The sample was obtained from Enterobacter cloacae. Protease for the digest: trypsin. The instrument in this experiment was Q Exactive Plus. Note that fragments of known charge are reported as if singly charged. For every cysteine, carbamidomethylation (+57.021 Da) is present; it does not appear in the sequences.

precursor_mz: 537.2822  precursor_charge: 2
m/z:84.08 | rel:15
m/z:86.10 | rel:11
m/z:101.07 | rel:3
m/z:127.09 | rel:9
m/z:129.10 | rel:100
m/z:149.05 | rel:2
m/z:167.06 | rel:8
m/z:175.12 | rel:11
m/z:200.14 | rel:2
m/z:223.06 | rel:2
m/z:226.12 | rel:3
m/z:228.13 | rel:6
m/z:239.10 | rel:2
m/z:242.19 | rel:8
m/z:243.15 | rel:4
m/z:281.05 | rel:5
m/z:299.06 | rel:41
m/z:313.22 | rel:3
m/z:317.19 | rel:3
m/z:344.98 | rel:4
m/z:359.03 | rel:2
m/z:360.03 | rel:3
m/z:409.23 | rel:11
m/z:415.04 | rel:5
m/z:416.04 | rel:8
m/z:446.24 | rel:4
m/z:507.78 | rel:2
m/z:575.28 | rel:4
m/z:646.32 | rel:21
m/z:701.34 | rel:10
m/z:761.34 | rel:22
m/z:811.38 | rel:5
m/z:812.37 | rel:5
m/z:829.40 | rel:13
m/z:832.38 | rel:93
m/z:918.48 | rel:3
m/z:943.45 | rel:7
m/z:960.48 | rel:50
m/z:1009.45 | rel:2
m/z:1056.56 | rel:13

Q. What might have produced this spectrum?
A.
1) IKADAEEAAR (prob. 0.99)

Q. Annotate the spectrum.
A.
832.38 y8
960.48 y9
761.34 y7
646.32 y6
84.08 imm K-17
86.10 imm L/I
175.12 y1
242.19 b2
943.45 y9-17
811.38 b8-17
575.28 y5
446.24 y4
317.19 y3
313.22 b3
200.14 KA internal

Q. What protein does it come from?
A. Glycine--tRNA ligase beta subunit (glyS, A0AB37VI91), residues 226 to 235.

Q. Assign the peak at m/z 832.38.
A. The peak at m/z 832.38 comes from y8, that is, the last 8 residues (ADAEEAAR), charge 1+.

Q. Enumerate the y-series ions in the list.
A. y1, y3, y4, y5, y6, y7, y8 and y9.

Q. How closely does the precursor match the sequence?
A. Compared with the calculated m/z (537.2829), the error amounts to -1.3 ppm.